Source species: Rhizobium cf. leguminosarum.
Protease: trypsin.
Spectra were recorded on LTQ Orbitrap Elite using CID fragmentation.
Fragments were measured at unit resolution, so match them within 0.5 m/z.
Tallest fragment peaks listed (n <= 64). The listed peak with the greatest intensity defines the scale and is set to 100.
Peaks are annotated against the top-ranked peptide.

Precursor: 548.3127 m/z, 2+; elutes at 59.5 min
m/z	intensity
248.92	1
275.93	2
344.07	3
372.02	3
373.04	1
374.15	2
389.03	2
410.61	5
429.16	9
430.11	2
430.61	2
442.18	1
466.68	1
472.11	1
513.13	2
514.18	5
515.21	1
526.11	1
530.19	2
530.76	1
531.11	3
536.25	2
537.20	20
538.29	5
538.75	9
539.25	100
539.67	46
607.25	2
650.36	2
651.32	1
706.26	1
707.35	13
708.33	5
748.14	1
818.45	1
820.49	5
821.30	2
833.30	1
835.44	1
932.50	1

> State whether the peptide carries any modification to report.
No, none.

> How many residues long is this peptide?
It contains 10 residues.

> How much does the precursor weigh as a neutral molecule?
Multiplying (m/z − 1.00728) by 2 gives a neutral mass of 1094.611 Da.

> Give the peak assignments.
374.15: y4, 537.20: y5, 650.36: y6, 707.35: y7, 820.49: y8, 410.61: y8^2, 389.03: b3, 372.02: b3-17, 429.16: b4-17, 539.25: precursor-18^2, 430.11: b4-17 M+1, 538.29: y5 M+1, 708.33: y7 M+1, 821.30: y8 M+1

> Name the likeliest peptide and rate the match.
QFIGLYAGVK [0.99]

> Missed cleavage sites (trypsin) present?
The peptide contains none.

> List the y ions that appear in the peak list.
y4, y5, y6, y7 and y8.